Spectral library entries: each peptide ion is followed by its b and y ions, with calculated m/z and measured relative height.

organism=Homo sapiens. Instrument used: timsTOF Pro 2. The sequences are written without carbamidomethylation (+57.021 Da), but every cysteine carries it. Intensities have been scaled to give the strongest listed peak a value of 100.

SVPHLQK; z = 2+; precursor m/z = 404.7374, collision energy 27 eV
275.171 9 y2
388.255 14 y3
421.219 2 b4
525.314 34 y4
534.303 1 b5
622.367 100 y5
662.362 2 b6
721.436 2 y6

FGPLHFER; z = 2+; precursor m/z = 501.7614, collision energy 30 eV
451.230 79 y3
552.293 87 b5
588.289 71 y4
699.361 65 b6
701.373 85 y5
798.426 100 y6
828.404 87 b7
855.447 71 y7

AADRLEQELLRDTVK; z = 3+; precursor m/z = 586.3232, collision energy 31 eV
347.229 70 y3
414.210 44 b4
422.766 80 y7^2
527.294 51 b5
551.317 53 y9^2
656.336 30 b6
672.380 48 y11^2
705.870 64 b12^2
731.441 34 y6
756.394 54 b13^2
784.395 42 b7
805.928 97 b14^2
807.944 65 y13^2
844.525 26 y7
913.437 100 b8
973.568 37 y8
1230.669 18 y10

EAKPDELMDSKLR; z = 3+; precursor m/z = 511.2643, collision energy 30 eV
252.169 61 y4^2
288.203 70 y2
375.202 47 y6^2
416.298 52 y3
431.744 61 y7^2
496.266 33 y8^2
503.330 50 y4
553.779 55 y9^2
602.306 42 y10^2
618.357 100 y5
666.353 57 y11^2
670.304 38 b6
749.397 93 y6
783.388 28 b7
862.482 26 y7
914.429 6 b8
991.524 47 y8
1029.456 64 b9
1106.551 14 y9

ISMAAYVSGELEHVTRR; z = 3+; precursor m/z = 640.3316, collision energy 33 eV
455.764 47 y7^2
548.797 39 y9^2
592.313 65 y10^2
641.847 42 y11^2
668.395 34 y5
723.378 47 y12^2
758.897 89 y13^2
794.416 67 y14^2
794.887 100 b15^2
859.936 49 y15^2
903.452 62 y16^2

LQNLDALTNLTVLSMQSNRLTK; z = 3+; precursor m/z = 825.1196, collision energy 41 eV
248.160 57 y2
356.193 64 b3
361.245 91 y3
469.277 41 b4
489.263 45 y8^2
532.779 48 y9^2
584.304 56 b5
631.389 52 y5
638.856 58 y11^2
655.341 34 b6
689.380 50 y12^2
718.421 94 y6
846.479 76 y7
853.467 74 y15^2
910.009 100 y16^2
945.527 31 y17^2
977.520 15 y8
1003.041 80 y18^2
1059.583 72 y19^2
1064.552 34 y9
1096.600 32 b10
1116.604 83 y20^2
1177.636 15 y10
1180.634 52 y21^2
1276.704 41 y11
1377.752 29 y12

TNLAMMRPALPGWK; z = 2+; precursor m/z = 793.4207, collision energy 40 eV
216.098 91 b2
329.182 83 b3
333.192 67 y2
390.214 58 y3
487.266 60 y4
600.350 40 y5
662.300 43 b6
768.440 64 y7
818.401 100 b7
924.541 39 y8
986.491 67 b9
1055.582 88 y9
1099.575 45 b10
1186.622 38 y10
1253.649 46 b12
1257.659 11 y11
1370.744 59 y12

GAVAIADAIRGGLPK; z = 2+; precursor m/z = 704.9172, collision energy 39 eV
228.134 92 b3
244.166 81 y2
299.171 59 b4
412.255 50 b5
471.293 50 y5
483.293 45 b6
627.394 59 y6
669.357 34 b8
740.478 38 y7
782.441 59 b9
811.515 83 y8
926.542 75 y9
938.542 33 b10
997.579 100 y10
1052.585 47 b12
1110.663 33 y11
1165.669 26 b13
1181.700 50 y12

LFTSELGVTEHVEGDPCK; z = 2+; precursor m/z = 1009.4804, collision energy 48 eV
404.196 62 y3
519.223 54 y4
576.245 100 y5
578.282 73 b5
691.366 100 b6
705.287 72 y6
748.388 48 b7
804.356 89 y7
847.456 89 b8
941.415 87 y8
1171.505 58 y10
1214.605 94 b11
1327.595 68 y12
1440.679 32 y13
1614.765 38 b15

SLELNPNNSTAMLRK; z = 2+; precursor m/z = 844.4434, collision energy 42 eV
330.166 100 b3
416.298 46 y3
443.250 42 b4
547.338 39 y4
557.293 52 b5
618.376 65 y5
654.346 35 b6
768.389 21 b7
806.455 21 y7
882.432 40 b8
920.498 31 y8
969.464 6 b9
1034.541 37 y9
1131.594 80 y10
1245.637 32 y11
1358.721 33 y12
1487.763 26 y13

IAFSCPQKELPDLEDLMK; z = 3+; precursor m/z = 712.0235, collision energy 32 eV
419.229 33 b4
480.739 100 y8^2
531.258 90 b9^2
537.281 72 y9^2
579.260 40 b5
587.800 54 b10^2
635.307 33 y5
748.391 39 y6
778.405 49 y13^2
804.371 48 b7
858.421 53 y14^2
863.418 33 y7
901.937 84 y15^2
960.471 44 y8
975.471 59 y16^2
1010.990 49 y17^2
1061.508 40 b9
1073.555 6 y9
1174.593 45 b10
1202.597 36 y10

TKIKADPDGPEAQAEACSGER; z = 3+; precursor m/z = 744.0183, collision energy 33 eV
504.214 61 y9^2
542.366 44 b5
576.798 45 b11^2
608.246 100 y5
612.317 62 b12^2
652.780 63 y12^2
657.393 42 b6
676.346 49 b13^2
679.283 48 y6
681.291 44 y13^2
776.386 79 b15^2
808.325 26 y7
811.905 73 b16^2
869.473 40 b8
879.362 15 y8
880.363 34 y17^2
926.494 33 b9
1000.953 45 y19^2
1007.421 23 y9
1223.627 38 b12